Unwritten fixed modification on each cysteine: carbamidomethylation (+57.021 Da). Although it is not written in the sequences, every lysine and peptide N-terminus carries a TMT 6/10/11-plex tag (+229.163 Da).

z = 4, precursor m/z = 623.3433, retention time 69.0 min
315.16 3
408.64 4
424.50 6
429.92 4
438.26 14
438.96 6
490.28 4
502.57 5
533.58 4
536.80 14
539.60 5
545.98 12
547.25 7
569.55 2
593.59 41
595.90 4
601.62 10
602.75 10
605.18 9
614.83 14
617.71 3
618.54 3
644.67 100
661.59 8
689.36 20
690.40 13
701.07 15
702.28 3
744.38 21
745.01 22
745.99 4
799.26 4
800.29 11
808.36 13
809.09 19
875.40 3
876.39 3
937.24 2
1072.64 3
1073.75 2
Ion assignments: y11++ (644.67) | y6 (744.38) | b4 (689.36) | y12++ (701.07) | b5++ (438.26) | y14++ or b12-H2O++ (808.36) | b7++ (545.98) | y15+++ (601.62) | y10++ (595.90) | b2 (490.28) | b5 (875.40) | b7-H2O (1072.64) | y16++ (937.24) | b7-H2O M+1 (1073.75)
Candidate: FIQAWQSLPEFGITHFIAR
Confidence: fairly high
Molecular formula: C117[13C]4H177N28[15N]O28
Error: +0.7 ppm
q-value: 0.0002
Species: Homo sapiens
Precursor neutral mass: 2489.344 Da
Stretches of unproven order: F1-I2, Q6-S7, E10-I13, T14-R19

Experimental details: The analysed material came from Homo sapiens. Sample conditions: material: cell line lysate. Proteolytic enzyme: trypsin. Measured on Orbitrap Fusion (CID). The fragment scans are low resolution (about ±0.5 m/z).